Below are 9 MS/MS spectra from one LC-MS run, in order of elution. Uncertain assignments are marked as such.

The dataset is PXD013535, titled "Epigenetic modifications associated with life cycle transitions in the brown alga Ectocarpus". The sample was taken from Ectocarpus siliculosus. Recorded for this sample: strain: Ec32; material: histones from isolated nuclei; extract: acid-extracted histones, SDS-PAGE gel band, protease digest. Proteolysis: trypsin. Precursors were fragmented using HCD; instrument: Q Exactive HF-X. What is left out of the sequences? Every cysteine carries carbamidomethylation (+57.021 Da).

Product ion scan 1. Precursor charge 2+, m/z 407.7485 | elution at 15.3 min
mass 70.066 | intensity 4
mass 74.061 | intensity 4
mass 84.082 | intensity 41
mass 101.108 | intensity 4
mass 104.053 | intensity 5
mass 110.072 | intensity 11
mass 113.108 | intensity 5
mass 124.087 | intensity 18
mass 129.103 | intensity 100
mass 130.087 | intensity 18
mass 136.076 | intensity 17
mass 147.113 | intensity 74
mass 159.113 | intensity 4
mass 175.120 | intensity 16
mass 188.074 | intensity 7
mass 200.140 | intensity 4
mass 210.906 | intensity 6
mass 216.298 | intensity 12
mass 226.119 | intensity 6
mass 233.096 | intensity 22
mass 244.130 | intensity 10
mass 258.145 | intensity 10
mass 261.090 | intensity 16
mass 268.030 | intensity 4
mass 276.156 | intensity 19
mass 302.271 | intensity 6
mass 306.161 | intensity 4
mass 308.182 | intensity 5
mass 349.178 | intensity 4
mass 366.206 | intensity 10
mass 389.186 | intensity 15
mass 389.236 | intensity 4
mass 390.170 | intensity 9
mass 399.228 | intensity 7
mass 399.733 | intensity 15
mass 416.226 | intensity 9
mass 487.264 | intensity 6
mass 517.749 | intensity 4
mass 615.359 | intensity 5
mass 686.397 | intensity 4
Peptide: unidentified
Neutral mass: 813.482 Da

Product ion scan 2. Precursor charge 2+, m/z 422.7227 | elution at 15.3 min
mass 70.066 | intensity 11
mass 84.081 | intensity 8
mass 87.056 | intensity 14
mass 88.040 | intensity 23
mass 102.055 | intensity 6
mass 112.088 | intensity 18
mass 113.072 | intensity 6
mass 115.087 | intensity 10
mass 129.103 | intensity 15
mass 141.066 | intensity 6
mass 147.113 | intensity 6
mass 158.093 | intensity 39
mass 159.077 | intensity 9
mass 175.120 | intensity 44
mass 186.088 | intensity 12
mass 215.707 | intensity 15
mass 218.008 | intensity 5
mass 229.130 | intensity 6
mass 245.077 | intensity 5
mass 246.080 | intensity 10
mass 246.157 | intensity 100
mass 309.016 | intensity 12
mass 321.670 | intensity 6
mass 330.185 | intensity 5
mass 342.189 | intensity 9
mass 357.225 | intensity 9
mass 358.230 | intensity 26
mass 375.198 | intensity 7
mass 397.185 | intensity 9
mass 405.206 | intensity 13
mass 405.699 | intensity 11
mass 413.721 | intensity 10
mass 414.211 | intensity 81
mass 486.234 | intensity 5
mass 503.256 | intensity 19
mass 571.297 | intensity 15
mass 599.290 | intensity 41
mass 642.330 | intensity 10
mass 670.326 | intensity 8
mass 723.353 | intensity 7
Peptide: NARQEAR
Confidence: moderate
Neutral mass: 843.431 Da
Fragment matches: y1 175.120, y2 246.157, y3 375.198, y4 503.256, y5^2 330.185, b2 186.088, b3 342.189, b5 599.290, b6 670.326, y2-17 229.130, y4-17 486.234, y5-17 642.330, y5-17^2 321.670, a1 87.056, a2 158.093, a5 571.297, precursor-18^2 413.721, precursor-17^2 414.211, immonium E 102.055, immonium R-17 112.088

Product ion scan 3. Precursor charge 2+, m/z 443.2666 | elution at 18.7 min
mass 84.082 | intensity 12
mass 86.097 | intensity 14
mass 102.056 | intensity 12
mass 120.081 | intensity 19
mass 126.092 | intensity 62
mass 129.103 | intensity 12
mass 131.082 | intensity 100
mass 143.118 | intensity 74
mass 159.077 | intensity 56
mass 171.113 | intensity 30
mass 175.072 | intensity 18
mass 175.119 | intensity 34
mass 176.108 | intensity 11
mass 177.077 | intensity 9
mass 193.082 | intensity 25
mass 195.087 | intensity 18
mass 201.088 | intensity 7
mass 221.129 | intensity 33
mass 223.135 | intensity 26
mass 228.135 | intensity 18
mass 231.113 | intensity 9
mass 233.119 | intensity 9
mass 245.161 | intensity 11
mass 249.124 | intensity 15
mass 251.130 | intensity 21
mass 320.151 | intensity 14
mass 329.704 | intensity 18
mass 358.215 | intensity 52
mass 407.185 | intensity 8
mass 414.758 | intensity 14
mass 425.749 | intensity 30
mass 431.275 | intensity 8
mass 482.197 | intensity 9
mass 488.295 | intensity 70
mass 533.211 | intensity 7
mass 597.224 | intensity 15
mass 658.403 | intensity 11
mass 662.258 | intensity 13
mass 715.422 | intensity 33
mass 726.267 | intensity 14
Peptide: LGGGLAGKGR
Confidence: weak
Neutral mass: 884.519 Da
Fragment matches: y1 175.119, y5 488.295, y7 658.403, y7^2 329.704, y8 715.422, y8^2 358.215, b2 171.113, b3 228.135, a2 143.118, immonium K-17 84.082, immonium L/I 86.097

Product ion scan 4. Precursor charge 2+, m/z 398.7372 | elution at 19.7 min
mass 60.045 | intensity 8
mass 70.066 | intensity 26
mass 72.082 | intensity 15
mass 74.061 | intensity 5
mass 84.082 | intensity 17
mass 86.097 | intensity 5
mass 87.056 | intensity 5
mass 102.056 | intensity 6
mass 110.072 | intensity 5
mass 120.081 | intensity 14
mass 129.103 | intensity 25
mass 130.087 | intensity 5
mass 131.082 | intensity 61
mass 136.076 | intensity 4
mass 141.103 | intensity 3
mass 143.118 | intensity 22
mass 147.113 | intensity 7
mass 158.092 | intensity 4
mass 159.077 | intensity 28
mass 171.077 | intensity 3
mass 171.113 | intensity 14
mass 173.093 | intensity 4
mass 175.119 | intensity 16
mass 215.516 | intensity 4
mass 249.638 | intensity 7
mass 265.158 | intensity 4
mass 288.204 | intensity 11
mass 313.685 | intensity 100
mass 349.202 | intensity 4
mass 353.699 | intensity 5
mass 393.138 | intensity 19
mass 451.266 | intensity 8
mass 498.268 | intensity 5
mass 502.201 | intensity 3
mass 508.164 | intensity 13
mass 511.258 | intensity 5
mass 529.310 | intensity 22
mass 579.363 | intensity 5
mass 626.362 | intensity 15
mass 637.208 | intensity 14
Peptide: KGEIPPR
Confidence: very weak
Lower-ranked matches: GIPPGLSR (very weak)
Neutral mass: 795.460 Da
Fragment matches, taking the likeliest candidate: y1 175.119, y1-17 158.092, immonium P 70.066, immonium K-17 84.082, immonium L/I 86.097, immonium E 102.056

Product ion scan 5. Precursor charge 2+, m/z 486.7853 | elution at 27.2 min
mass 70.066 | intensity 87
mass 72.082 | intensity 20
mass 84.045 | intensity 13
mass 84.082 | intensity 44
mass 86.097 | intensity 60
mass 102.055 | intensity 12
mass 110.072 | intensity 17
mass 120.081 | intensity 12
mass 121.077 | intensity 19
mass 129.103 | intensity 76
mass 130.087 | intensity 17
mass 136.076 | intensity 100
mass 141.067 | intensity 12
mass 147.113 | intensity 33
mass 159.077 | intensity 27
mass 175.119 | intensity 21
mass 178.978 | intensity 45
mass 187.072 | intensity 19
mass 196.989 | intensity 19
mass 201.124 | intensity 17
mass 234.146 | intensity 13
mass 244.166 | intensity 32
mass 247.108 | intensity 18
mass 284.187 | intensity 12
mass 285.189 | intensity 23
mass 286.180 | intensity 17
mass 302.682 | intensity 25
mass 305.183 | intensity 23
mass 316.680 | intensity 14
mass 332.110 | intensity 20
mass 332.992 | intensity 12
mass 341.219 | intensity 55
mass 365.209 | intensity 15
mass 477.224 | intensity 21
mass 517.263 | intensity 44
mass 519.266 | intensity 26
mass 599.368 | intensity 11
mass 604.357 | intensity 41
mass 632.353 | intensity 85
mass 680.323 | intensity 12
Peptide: FRTNLPPK
Confidence: weak
Neutral mass: 971.556 Da
Fragment matches: y1 147.113, y2 244.166, y3 341.219, b4 519.266, b5 632.353, b5^2 316.680, b6^2 365.209, y1-18 129.103, y1-17 130.087, a5 604.357, immonium P 70.066, immonium K-17 84.082, immonium L/I 86.097, immonium F 120.081

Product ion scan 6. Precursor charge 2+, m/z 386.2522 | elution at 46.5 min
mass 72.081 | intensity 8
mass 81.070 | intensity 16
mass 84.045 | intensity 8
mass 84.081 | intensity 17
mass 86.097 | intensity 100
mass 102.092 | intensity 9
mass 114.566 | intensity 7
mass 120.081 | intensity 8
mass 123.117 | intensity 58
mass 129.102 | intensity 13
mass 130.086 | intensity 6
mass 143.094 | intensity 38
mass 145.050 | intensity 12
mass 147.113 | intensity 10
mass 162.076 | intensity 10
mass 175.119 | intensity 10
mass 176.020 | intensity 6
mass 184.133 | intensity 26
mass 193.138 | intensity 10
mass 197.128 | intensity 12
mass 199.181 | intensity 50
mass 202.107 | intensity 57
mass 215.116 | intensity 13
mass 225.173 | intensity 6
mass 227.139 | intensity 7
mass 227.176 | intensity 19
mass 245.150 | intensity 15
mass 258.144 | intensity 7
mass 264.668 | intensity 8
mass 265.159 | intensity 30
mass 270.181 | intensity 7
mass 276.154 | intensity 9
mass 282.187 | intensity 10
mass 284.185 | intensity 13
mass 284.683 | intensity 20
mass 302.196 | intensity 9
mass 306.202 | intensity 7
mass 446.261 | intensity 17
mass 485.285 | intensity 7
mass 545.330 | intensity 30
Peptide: LLVGLEK
Confidence: moderate
Neutral mass: 770.490 Da
Fragment matches: y1 147.113, y2 276.154, y4 446.261, y5 545.330, b2 227.176, y1-18 129.102, y1-17 130.086, y2-18 258.144, a2 199.181, LVG internal 270.181, immonium V 72.081, immonium E-18 84.045, immonium K-17 84.081, immonium L/I 86.097

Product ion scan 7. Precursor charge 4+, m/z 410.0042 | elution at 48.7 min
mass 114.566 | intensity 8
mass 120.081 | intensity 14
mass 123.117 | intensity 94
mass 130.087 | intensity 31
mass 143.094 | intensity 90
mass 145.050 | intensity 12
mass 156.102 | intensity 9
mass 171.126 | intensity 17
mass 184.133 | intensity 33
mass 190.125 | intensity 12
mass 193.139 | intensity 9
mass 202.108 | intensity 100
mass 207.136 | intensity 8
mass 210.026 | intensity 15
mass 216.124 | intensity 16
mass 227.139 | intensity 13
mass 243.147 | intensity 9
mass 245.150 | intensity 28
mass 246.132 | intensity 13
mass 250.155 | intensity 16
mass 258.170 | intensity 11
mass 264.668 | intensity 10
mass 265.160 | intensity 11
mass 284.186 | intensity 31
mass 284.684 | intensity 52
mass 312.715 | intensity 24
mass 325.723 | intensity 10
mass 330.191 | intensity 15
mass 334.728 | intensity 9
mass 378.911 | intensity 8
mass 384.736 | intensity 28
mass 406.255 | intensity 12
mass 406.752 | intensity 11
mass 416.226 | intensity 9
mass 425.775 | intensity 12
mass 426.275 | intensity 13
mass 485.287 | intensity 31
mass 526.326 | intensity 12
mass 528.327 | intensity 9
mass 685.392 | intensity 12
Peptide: no confident match
Neutral mass: 1635.988 Da

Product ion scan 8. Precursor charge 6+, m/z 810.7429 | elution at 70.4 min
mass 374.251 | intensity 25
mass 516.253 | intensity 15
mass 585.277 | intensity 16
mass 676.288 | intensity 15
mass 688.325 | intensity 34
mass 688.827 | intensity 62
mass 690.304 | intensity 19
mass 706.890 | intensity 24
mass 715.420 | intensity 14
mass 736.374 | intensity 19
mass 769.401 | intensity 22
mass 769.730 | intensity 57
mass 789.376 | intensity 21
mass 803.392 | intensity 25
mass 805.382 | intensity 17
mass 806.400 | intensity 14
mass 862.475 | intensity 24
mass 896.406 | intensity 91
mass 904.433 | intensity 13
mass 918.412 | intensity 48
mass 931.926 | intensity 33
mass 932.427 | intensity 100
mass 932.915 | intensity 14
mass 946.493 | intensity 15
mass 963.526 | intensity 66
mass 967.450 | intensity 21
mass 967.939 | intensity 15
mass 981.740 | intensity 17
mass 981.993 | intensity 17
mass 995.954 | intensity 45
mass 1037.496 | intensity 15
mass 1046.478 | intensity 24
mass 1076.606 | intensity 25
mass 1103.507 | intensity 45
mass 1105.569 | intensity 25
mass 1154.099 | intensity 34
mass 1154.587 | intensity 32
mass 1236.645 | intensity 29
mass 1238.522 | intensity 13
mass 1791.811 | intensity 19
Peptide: unknown
Neutral mass: 4858.414 Da

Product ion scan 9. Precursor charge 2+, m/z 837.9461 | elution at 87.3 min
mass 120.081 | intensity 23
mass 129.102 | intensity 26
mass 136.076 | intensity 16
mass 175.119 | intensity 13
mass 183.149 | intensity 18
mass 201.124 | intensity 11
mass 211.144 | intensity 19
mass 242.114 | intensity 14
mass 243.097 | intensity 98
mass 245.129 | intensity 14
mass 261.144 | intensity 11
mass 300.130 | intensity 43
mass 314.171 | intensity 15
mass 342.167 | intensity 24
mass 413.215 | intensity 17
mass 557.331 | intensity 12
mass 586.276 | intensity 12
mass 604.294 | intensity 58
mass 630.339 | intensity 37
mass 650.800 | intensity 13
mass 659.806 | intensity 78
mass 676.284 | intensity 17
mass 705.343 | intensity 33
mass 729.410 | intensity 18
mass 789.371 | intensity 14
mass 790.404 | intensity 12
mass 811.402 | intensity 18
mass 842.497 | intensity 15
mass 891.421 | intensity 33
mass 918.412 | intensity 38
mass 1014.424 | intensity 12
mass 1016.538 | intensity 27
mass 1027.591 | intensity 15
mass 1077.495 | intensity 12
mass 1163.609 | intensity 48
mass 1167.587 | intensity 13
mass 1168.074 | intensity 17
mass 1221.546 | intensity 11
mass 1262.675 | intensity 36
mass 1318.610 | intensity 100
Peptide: GNQIVFCIVPNMLR(+14.02)
Confidence: moderate
Neutral mass: 1673.878 Da
Fragment matches: y8 1016.538, y9 1163.609, y10 1262.675, b3 300.130, b4 413.215, immonium F 120.081